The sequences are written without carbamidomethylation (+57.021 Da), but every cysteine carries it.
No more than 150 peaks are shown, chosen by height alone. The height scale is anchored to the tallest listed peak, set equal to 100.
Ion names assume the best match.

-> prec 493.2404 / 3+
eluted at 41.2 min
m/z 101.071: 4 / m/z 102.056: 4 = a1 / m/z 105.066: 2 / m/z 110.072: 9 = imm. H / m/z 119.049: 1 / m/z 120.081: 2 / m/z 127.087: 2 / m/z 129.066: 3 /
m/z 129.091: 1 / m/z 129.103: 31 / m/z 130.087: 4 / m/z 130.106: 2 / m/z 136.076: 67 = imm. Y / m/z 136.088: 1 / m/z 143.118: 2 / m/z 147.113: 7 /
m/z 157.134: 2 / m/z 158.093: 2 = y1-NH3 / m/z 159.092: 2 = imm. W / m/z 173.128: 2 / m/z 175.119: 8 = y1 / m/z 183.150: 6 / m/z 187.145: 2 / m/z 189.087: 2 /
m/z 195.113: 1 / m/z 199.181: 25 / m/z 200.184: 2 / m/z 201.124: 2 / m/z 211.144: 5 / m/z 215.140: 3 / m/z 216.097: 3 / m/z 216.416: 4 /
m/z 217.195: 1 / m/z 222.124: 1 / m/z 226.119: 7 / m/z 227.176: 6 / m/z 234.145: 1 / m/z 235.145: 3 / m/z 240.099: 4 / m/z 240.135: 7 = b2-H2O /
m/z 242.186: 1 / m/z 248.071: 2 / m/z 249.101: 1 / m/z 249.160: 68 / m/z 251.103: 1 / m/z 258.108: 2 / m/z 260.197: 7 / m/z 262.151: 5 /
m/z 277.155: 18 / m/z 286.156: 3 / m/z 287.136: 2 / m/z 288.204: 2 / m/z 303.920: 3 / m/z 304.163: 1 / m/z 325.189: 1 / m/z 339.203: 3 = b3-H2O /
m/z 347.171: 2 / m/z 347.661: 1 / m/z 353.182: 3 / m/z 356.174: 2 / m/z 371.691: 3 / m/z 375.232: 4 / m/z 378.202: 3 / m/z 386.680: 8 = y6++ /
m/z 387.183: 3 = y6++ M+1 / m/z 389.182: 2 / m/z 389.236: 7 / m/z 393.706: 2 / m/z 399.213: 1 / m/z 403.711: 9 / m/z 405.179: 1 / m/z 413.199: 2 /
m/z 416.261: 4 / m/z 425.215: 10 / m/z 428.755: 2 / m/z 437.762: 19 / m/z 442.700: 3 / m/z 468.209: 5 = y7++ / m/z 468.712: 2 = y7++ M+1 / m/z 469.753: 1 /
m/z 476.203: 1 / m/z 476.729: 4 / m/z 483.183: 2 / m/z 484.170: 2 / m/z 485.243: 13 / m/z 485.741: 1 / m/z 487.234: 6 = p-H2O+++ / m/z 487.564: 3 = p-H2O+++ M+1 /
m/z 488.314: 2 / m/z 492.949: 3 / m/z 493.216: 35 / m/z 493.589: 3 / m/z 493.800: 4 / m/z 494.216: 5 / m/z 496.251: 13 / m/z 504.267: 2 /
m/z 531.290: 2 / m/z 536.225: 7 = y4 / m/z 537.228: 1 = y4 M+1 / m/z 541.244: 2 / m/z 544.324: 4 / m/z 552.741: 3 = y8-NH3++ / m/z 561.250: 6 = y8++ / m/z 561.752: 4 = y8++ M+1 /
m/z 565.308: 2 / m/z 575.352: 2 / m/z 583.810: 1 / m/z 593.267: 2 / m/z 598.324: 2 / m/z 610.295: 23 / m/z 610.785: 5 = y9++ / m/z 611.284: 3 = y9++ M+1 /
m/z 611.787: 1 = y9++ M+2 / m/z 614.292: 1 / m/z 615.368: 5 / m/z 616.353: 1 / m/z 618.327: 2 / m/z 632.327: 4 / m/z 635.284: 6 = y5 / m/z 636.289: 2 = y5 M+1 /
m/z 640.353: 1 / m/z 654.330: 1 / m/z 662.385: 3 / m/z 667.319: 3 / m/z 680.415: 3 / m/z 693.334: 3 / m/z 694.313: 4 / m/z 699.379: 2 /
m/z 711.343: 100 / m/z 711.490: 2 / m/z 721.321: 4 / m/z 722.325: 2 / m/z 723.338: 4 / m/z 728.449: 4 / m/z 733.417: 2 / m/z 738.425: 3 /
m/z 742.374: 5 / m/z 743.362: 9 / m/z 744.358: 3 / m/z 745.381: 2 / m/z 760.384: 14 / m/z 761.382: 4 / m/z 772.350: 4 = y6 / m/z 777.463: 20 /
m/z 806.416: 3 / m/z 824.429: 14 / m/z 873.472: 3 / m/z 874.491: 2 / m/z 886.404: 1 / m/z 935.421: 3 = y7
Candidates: {"EKVWYHVCSNR": "99%"}
Modified residues: only the fixed ones | Theoretical neutral mass: 1476.6932 Da | Matched intensity: 20% | Bonds covered: 7 of 10 | Species: Mus musculus

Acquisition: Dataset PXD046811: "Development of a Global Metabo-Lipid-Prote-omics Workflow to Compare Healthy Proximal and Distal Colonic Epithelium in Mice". Material from Mus musculus was analysed. The sample: genotype: wild type; health: healthy. Enzyme: trypsin. Instrument used: Q Exactive HF-X. Fragmentation used: HCD.